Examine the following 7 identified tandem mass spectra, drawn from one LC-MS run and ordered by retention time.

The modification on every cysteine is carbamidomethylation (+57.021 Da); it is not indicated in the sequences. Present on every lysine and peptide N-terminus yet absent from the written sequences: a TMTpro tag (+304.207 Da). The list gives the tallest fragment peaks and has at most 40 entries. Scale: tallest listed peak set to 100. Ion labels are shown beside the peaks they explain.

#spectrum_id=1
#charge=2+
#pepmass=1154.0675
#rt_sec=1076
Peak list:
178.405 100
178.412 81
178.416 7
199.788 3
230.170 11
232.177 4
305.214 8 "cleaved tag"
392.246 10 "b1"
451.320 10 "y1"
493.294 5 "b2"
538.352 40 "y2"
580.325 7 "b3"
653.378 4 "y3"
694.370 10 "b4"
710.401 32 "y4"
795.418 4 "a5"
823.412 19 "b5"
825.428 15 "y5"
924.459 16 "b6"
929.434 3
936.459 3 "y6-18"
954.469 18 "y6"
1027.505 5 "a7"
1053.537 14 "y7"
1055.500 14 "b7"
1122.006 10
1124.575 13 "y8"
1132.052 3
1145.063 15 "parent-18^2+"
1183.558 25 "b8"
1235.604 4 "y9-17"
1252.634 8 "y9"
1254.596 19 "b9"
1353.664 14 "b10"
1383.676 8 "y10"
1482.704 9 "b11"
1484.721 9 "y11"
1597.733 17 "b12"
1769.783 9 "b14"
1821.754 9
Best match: STSNETMQAVEDGDSK
Posterior probability: 99%
Other contenders: -
Elemental formula: C81[13C]14H157N21[15N]4O38S
Cleavages seen: 15 of 15
Order not shown by the fragments: none

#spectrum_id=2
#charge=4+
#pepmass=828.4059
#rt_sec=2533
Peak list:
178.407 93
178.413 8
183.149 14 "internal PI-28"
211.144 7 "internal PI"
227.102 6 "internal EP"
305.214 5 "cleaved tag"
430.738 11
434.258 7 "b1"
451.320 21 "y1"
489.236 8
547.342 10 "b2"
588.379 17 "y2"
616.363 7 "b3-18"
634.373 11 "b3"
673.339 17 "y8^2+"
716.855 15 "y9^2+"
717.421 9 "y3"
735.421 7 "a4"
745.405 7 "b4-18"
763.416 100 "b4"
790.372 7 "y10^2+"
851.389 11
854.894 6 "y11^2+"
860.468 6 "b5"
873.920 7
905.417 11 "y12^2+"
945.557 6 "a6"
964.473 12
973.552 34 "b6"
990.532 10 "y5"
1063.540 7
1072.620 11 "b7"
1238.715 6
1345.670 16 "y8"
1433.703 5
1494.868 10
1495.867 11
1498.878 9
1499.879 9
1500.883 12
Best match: ELSEPIVENGETEM[Oxidation]SPEESWEHK
Posterior probability: 99%
Other contenders: -
Elemental formula: C130[13C]14H222N30[15N]4O52S
Cleavages seen: 16 of 22
Order not shown by the fragments: E8-E11, P16-E18, S19-W20

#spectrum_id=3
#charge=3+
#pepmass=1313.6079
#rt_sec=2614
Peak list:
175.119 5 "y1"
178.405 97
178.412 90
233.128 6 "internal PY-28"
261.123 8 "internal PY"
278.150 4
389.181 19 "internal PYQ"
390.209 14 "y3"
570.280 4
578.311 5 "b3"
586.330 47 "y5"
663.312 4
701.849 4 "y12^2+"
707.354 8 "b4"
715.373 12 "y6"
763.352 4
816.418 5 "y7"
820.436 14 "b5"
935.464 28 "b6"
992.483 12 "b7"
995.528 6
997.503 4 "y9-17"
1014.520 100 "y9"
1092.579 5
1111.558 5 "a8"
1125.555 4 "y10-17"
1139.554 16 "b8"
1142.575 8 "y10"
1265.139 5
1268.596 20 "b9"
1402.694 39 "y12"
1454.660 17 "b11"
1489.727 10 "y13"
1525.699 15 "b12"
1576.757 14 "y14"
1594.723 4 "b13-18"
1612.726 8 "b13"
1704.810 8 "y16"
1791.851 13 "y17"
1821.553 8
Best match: SGEELDGFEGEASSTSM[Oxidation]ISGASSPYQPTTEPVSQR
Posterior probability: 99%
Other contenders: -
Elemental formula: C158[13C]7H257N41[15N]2O66S
Cleavages seen: 22 of 34
Order not shown by the fragments: S1-E3, G10-E11, S14-I18, G20-A21, P24-Y25, P27-T28, P31-V32, S33-Q34

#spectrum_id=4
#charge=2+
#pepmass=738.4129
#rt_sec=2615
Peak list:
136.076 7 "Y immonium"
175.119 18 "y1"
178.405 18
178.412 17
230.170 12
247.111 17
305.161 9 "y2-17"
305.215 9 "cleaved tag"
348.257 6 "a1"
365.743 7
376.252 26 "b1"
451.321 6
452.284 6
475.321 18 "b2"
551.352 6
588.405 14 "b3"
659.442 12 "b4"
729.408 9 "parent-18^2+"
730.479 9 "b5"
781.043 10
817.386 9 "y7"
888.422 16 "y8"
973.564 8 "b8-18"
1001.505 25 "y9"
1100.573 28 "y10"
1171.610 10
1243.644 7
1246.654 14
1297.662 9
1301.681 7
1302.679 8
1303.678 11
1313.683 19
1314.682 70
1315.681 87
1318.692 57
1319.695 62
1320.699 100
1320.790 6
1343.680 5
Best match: AVLAASSSYFR
Posterior probability: 99%
Other contenders: -
Elemental formula: C61[13C]7H107N15[15N]2O19
Cleavages seen: 6 of 10
Order not shown by the fragments: S6-F10

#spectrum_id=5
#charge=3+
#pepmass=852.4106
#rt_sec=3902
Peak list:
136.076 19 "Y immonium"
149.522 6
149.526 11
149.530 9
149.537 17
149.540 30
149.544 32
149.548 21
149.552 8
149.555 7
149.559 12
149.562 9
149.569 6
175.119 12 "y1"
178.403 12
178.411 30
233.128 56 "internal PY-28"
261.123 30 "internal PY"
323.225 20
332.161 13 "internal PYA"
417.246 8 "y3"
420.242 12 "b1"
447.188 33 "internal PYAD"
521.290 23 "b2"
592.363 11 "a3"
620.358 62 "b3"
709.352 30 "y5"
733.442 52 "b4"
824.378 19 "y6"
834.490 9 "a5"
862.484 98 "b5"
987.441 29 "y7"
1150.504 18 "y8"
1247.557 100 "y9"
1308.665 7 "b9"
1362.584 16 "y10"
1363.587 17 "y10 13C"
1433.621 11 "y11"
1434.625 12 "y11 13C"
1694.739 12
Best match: DTVLEPYADPYYDYEIER
Posterior probability: 99%
Other contenders: -
Elemental formula: C111[13C]7H168N22[15N]2O39
Cleavages seen: 14 of 17
Order not shown by the fragments: P6-Y7, Y14-E15, I16-E17

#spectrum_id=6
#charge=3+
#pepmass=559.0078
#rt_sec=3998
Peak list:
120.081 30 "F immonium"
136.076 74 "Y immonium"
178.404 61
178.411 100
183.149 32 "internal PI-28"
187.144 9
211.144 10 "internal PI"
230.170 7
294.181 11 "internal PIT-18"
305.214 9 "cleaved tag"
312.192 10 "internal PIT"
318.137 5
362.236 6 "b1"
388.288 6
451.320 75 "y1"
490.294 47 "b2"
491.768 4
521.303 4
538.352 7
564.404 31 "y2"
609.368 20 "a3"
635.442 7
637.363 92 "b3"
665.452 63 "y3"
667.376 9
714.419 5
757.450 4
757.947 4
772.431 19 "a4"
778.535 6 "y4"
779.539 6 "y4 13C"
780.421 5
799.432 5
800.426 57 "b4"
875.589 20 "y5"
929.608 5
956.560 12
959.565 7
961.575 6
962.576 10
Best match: GQFYPITLK
Posterior probability: 99%
Other contenders: -
Elemental formula: C68[13C]14H129N13[15N]4O19
Cleavages seen: 8 of 8
Order not shown by the fragments: none

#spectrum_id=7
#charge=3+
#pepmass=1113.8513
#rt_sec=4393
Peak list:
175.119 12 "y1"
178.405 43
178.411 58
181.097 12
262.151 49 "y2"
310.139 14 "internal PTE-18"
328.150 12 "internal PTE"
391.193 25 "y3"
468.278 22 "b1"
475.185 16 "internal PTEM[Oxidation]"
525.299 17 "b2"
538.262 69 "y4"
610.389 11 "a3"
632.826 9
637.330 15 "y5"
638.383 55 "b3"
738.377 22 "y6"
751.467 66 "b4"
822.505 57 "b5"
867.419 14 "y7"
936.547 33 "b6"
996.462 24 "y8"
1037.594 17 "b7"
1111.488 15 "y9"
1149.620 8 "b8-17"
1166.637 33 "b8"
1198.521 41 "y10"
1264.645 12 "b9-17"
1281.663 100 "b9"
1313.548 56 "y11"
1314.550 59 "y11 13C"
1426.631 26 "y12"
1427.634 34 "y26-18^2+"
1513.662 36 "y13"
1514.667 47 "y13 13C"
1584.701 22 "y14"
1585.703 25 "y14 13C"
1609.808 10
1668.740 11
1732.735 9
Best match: YGLLANTEDPTEM[Oxidation]ASLDSDEETVFESR
Posterior probability: 99%
Other contenders: -
Elemental formula: C135[13C]7H220N32[15N]2O56S
Cleavages seen: 23 of 26
Order not shown by the fragments: P10-M13

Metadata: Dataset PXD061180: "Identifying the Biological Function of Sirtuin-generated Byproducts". Biological source: Homo sapiens. The sample: strain: HCT116; material: cell lysate; extract: soluble fraction after 48-58 °C heat gradient; multiplexed treatments: water control, O-acetyl-ADP-ribose, ADP-ribose, nicotinamide, NAD, AMP (1 mM each). The protease here was trypsin. The spectra come from Orbitrap Fusion Lumos, and fragmentation was by HCD.